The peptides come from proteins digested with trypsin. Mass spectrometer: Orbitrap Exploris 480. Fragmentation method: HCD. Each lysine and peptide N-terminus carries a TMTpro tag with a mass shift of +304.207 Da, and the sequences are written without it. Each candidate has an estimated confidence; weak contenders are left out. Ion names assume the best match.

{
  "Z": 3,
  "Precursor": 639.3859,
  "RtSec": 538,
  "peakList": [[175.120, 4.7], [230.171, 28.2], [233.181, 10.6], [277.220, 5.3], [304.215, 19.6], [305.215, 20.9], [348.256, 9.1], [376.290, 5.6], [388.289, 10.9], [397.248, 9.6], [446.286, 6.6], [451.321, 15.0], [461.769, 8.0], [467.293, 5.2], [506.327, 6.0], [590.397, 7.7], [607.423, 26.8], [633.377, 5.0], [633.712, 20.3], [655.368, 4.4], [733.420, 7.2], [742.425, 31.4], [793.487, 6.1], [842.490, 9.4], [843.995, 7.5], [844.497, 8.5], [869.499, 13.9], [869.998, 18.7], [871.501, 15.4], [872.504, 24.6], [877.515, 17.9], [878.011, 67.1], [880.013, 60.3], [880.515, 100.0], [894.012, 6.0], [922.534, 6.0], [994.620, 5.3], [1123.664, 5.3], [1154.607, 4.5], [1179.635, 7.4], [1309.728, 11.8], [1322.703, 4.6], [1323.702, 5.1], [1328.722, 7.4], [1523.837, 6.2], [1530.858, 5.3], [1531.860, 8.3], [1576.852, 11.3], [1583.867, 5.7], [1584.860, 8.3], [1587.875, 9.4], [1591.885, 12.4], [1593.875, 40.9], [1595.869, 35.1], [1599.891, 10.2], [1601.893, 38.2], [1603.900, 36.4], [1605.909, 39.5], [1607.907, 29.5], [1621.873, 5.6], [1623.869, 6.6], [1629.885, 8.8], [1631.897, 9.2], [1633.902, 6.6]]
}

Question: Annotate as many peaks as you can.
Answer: {"451.321": "y1", "607.423": "y2", "304.215": "y2 2+", "793.487": "y4", "397.248": "y4 2+", "922.534": "y5", "461.769": "y5 2+", "1179.635": "y7", "994.620": "b3", "1123.664": "b4", "1309.728": "b6", "655.368": "b6 2+", "733.420": "b7 2+", "590.397": "y2-NH3", "633.377": "precursor-H2O 3+", "633.712": "precursor-NH3 3+", "305.215": "intact tag"}

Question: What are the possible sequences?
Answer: KQEEADRK [99%]

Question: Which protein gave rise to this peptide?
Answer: Caldesmon 1 (Cald1, E9QA15), residues 563 to 570.

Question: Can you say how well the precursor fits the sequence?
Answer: theoretical_mz=639.3842; error=+2.6 ppm.

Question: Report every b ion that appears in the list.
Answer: b3, b4, b6 and b7.

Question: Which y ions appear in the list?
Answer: y1, y2, y4, y5 and y7.